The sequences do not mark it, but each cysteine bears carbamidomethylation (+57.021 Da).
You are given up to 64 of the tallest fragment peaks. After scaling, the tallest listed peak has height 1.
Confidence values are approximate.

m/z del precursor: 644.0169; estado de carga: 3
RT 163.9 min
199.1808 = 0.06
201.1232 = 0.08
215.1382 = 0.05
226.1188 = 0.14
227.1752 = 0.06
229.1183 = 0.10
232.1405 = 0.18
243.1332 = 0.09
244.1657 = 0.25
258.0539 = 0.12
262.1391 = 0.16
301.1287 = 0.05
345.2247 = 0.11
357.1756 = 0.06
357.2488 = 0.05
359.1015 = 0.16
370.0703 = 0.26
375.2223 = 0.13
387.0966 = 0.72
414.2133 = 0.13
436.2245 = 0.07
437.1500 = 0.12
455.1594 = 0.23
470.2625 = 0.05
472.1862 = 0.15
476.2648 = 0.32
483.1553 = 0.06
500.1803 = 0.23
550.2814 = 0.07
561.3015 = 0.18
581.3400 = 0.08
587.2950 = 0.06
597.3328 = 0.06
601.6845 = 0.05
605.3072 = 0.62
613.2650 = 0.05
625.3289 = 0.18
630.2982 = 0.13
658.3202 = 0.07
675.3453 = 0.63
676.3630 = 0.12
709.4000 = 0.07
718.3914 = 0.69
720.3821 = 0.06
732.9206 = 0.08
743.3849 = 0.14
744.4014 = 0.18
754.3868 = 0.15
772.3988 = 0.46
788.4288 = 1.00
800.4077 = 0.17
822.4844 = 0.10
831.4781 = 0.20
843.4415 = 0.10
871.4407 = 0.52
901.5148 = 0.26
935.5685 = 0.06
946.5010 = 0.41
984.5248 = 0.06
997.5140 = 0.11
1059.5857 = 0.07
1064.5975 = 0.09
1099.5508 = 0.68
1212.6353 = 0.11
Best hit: GRWTELGALDILQ[Deamidated]MLGR, 0.99
Monoisotopic mass: 1929.0142 Da | Precursor error: +7.6 ppm | Backbone bonds with an ion: 11 of 16 | Protein: U5 small nuclear ribonucleoprotein 200 kDa helicase (SNRNP200, O75643) | Position in protein: 839-855 | Observed mass: 1929.029 Da
Peaks accounted for: 232.1405 y2; 345.2247 y3; 357.1756 int. GALD; 436.2245 b8(2+); 476.2648 y4; 550.2814 b10(2+); 605.3072 y5; 630.2982 b5; 718.3914 y6; 743.3849 b6; 800.4077 b7; 831.4781 y7; 843.4415 a8; 871.4407 b8; 946.5010 y8; 984.5248 b9; 1059.5857 y9; 1099.5508 b10; 1212.6353 b11

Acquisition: Organism of origin: Homo sapiens. Digestion of the proteins employed trypsin. The spectra were recorded with HCD fragmentation.